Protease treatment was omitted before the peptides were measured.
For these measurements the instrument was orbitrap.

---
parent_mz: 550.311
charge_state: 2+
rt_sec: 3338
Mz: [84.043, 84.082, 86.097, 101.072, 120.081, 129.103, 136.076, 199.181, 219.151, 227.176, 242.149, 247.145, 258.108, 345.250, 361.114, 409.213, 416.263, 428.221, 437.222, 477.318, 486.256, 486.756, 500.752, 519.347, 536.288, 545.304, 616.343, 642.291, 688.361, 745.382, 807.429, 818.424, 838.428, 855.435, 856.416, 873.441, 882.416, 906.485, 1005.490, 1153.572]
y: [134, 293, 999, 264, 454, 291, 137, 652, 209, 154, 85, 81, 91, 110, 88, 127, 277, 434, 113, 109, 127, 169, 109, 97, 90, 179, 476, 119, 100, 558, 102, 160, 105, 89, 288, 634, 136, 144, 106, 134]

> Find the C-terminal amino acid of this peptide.
Leucine or isoleucine [L/I].

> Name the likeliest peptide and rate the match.
LLQEAEQRL
Assignment confidence: near certain
Runners-up: nothing close

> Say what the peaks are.
- E-18 immonium, 84.043
- L/I immonium, 86.097
- Q immonium, 101.072
- a2, 199.181
- b2, 227.176
- int(LQ), 242.149
- int(QE), 258.108
- y3, 416.263
- y7-18^2, 428.221
- y7^2, 437.222
- y4, 545.304
- y5, 616.343
- y6, 745.382
- y7-18, 855.435
- y7-17, 856.416
- y7, 873.441

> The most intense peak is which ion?
Identity of m/z 86.097: L/I immonium - the immonium ion of leucine or isoleucine.

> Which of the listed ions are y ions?
y3, y4, y5, y6 and y7.

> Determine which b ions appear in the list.
b2.